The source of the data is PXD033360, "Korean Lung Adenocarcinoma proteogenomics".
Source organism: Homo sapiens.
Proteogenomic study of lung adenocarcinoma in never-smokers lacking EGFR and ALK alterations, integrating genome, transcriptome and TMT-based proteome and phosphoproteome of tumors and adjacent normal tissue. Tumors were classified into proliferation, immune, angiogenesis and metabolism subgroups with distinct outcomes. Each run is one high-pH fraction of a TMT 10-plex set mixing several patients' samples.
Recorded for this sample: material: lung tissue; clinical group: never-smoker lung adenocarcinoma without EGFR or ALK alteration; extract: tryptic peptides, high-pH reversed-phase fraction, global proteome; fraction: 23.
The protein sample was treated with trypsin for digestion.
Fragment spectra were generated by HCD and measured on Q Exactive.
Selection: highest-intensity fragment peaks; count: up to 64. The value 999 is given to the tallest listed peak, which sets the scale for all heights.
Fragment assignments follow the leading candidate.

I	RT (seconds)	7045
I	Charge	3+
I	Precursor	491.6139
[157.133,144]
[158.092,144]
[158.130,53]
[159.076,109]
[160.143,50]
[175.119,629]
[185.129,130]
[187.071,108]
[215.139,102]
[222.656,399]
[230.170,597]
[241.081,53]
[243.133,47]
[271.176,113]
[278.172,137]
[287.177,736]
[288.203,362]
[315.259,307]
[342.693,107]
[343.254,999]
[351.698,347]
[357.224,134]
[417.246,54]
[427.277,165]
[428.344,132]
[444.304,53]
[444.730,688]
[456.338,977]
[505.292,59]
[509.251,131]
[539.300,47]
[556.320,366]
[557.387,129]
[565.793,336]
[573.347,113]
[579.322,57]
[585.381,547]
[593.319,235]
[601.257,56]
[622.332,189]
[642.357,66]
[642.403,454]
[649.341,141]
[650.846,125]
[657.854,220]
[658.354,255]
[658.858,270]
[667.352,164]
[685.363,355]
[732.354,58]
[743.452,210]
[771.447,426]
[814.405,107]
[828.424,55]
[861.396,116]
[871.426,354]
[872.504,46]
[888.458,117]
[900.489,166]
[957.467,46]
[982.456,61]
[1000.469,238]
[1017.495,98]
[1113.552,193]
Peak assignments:
m/z 158.092: y1-NH3
m/z 159.076: EG-CO internal
m/z 175.119: y1
m/z 187.071: EG internal
m/z 215.139: LE-CO internal
m/z 222.656: y3++
m/z 230.170: cleaved tag
m/z 243.133: LE internal
m/z 271.176: y2-NH3
m/z 278.172: y4-H2O++
m/z 287.177: y4++
m/z 288.203: y2
m/z 315.259: a1
m/z 342.693: y5-H2O++
m/z 343.254: b1
m/z 351.698: y5++
m/z 427.277: y3-NH3
m/z 428.344: a2
m/z 444.304: y3
m/z 444.730: y7++
m/z 456.338: b2
m/z 509.251: y8++
m/z 556.320: y4-NH3
m/z 557.387: a3
m/z 565.793: y9++
m/z 573.347: y4
m/z 585.381: b3
m/z 593.319: b8++
m/z 642.403: b4
m/z 685.363: y5-NH3
m/z 743.452: a5
m/z 771.447: b5
m/z 814.405: y6-NH3
m/z 871.426: y7-NH3
m/z 888.458: y7
m/z 900.489: b6
m/z 1000.469: y8-NH3
m/z 1017.495: y8
m/z 1113.552: y9-NH3
Assignment: [+229.1629]-LLEGEEERLR
Posterior probability: 99%
Chemical formula: C60[13C]4H110N17[15N]O21
Precursor error: +0.1 ppm
Share of listed intensity explained: 82%
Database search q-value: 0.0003
Protein: Prelamin-A/C (LMNA, P02545)
Order not fixed by the main ion series: none